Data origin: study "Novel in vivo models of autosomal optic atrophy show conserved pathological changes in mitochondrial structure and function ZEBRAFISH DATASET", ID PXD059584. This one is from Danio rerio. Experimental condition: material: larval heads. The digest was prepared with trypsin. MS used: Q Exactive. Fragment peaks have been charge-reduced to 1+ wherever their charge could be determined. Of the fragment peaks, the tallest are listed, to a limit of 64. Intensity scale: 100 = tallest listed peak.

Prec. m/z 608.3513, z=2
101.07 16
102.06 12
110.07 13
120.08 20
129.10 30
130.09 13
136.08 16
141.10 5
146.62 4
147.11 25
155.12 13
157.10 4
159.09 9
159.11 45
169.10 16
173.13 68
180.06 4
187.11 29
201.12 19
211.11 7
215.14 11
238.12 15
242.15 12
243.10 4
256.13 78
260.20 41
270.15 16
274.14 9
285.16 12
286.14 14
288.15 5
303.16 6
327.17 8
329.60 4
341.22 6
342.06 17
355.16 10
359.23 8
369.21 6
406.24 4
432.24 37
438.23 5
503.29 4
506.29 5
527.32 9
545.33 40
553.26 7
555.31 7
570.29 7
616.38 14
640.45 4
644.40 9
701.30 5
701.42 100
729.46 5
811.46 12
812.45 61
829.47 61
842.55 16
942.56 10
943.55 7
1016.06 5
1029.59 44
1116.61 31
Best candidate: VSSIQGVLGDLK
How sure: 99%
Alternatives: n/a
PTMs: none
Molecular formula: C53H94N14O18
Calculated monoisotopic mass: 1214.6871 Da
Mass error: +0.8 ppm
Bonds covered: 10 of 11
Source protein: Prefoldin subunit 4 (pfdn4, F1R0Z8)
Species: Danio rerio
Fragment annotation:
101.07 → immonium Q
129.10 → y_1-H2O
130.09 → y_1-NH3
147.11 → y_1
157.10 → int GV
159.11 → a_2
169.10 → b_2-H2O
173.13 → int SI-CO
187.11 → b_2
201.12 → int SI
242.15 → int IQ
256.13 → b_3-H2O
260.20 → y_2
270.15 → int SSI-H2O
274.14 → b_3
285.16 → int QGV
286.14 → int LGD
288.15 → int SSI
369.21 → b_4-H2O
406.24 → y_8-H2O++
432.24 → y_4
506.29 → y_10-H2O++
527.32 → y_5-H2O
545.33 → y_5
644.40 → y_6
701.42 → y_7
811.46 → y_8-H2O
812.45 → y_8-NH3
829.47 → y_8
942.56 → y_9
1029.59 → y_10
1116.61 → y_11